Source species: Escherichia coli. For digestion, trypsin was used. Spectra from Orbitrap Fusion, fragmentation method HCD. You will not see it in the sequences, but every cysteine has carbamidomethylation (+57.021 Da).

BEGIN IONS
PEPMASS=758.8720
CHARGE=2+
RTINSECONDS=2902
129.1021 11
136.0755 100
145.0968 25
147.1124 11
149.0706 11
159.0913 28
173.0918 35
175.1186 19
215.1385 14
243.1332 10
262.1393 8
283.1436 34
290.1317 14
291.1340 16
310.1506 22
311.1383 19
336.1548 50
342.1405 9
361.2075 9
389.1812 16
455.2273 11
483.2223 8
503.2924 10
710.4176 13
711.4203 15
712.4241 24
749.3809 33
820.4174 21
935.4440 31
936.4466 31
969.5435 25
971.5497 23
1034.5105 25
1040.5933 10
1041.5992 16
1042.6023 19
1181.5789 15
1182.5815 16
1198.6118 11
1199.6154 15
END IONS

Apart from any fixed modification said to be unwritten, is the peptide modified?
Negative.

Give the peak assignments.
ion	m/z
y1	147.1124
y2	262.1393
y3	361.2075
y6	749.3809
y7	820.4174
y8	935.4440
y9	1034.5105
y10	1181.5789
b2	173.0918
b3	336.1548
b4	483.2223
y1-H2O	129.1021
a2	145.0968
a4	455.2273
internal YF-CO	283.1436
internal YF	311.1383
internal PYQ	389.1812
imm. Y	136.0755
y8 13C	936.4466
y10 13C	1182.5815

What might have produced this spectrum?
TAYFVDAPYQVDK
Confidence in the match: 99%

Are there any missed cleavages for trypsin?
No site was missed.

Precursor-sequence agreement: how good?
Theoretical m/z 758.8696; mass error +3.2 ppm.